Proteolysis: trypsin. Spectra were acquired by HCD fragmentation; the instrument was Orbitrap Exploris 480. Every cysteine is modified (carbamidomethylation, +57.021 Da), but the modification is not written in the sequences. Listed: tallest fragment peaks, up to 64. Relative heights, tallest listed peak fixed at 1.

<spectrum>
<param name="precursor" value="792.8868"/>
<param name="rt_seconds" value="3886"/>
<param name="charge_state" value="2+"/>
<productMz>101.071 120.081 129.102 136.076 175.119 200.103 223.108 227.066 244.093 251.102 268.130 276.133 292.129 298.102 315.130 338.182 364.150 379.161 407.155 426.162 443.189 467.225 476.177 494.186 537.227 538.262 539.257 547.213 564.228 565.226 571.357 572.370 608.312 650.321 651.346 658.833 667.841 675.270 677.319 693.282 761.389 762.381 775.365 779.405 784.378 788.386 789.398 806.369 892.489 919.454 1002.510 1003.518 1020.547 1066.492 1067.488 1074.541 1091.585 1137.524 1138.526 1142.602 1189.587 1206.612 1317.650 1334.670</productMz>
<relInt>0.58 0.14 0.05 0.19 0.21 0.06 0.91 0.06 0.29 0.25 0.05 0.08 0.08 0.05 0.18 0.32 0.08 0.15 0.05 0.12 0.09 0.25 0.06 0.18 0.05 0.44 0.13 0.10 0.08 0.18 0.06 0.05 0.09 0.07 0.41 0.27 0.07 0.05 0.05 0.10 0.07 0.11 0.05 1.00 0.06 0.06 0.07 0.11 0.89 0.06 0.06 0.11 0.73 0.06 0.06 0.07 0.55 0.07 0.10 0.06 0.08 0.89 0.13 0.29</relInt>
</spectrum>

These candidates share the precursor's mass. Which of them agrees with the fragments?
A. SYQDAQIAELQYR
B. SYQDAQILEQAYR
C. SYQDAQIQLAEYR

Candidate C: SYQDAQIQLAEYR.

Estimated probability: 0.99
Fragment matches:
  101.071 Imm-Q
  136.076 Imm-Y
  175.119 y1
  200.103 internal-AQ
  223.108 a2
  244.093 internal-QD
  251.102 b2
  292.129 internal-YQ
  315.130 internal-QDA
  338.182 y2
  364.150 internal-AEY
  379.161 b3
  407.155 internal-YQD
  443.189 internal-QDAQ
  467.225 y3
  476.177 b4-H2O
  494.186 b4
  537.227 a5
  538.262 y4
  547.213 b5-H2O
  565.226 b5
  651.346 y5
  658.833 y11-H2O(2+)
  667.841 y11(2+)
  675.270 b6-H2O
  693.282 b6
  761.389 y6-H2O
  762.381 y6-NH3
  779.405 y6
  784.378 precursor-NH3(2+)
  806.369 b7
  892.489 y7
  1003.518 y8-NH3
  1020.547 y8
  1091.585 y9
  1189.587 y10-NH3
  1206.612 y10
  1317.650 y11-NH3
  1334.670 y11